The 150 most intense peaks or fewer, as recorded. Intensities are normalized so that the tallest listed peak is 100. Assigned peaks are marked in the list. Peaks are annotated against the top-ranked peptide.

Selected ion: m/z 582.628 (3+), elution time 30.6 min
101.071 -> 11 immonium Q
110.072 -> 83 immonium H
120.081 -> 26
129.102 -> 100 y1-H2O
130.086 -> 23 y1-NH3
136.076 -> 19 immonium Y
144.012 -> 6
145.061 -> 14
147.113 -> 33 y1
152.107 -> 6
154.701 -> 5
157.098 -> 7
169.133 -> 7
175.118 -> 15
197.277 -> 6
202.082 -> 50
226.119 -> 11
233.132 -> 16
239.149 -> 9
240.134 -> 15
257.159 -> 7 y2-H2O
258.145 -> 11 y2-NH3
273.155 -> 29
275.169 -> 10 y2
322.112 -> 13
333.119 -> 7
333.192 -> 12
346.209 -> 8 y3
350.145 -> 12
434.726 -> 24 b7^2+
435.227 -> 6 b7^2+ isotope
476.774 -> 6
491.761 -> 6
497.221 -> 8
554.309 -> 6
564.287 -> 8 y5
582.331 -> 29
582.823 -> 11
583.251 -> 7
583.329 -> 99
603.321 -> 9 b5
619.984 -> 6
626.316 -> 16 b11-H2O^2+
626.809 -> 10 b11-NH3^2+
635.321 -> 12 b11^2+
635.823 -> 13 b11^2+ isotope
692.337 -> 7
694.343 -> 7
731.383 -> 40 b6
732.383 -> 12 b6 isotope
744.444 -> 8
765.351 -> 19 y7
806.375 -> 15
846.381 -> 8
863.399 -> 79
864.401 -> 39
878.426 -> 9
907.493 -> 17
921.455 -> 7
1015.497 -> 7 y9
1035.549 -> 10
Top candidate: RPVSYQHLSNSMAQK
Estimated probability: 0.99
Could also be: none
PTMs: none
Chemical formula: C74H120N24O23S
Calculated monoisotopic mass: 1744.8679 Da
Intensity explained: 42%
Protein: Zinc finger protein 217 (ZNF217, O75362)
Position in protein: 1015-1029
Organism: Homo sapiens
Order not fixed by the main ion series: R1-Y5, S9-N10

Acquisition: The sample was obtained from Homo sapiens. Recorded for this sample: strain: VCaP; material: prostate cancer cell line. Digestion: trypsin. Peptides were fragmented with HCD and the spectra were recorded on Q Exactive Plus.